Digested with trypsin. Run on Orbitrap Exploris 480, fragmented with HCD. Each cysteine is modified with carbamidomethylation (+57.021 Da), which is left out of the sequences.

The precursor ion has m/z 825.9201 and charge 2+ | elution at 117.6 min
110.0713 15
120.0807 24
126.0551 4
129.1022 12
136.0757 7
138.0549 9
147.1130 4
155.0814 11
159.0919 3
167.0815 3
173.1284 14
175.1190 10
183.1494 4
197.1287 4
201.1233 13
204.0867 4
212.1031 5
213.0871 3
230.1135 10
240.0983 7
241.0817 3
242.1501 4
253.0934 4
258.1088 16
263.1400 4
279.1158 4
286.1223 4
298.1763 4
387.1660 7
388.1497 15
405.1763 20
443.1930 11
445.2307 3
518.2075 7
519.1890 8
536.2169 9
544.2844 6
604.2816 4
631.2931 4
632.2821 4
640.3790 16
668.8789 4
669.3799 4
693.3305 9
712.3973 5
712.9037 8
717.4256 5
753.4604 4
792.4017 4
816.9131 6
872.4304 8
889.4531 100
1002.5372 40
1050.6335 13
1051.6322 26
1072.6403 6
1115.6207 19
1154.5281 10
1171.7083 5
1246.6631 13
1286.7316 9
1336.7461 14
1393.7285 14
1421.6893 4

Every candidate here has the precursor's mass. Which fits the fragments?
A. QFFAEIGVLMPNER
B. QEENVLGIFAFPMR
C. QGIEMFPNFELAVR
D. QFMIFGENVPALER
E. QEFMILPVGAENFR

E

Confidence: 0.99
Peak identities: 175.1190 [y1 +R]; 693.3305 [y6]; 792.4017 [y7 +V]; 889.4531 [y8 +P]; 445.2307 [y8^2]; 1002.5372 [y9 +L]; 1115.6207 [y10 +I]; 1246.6631 [y11 +M]; 1393.7285 [y12 +F]; 258.1088 [b2 +QE]; 405.1763 [b3 +F]; 536.2169 [b4 +M]; 872.4304 [y8-NH3]; 240.0983 [b2-H2O]; 241.0817 [b2-NH3]; 387.1660 [b3-H2O]; 388.1497 [b3-NH3]; 518.2075 [b4-H2O]; 519.1890 [b4-NH3]; 631.2931 [b5-H2O]; 230.1135 [a2]; 816.9131 [parent-H2O^2]; 197.1287 [internal-PV]; 279.1158 [internal-FM]; 120.0807 [imm F]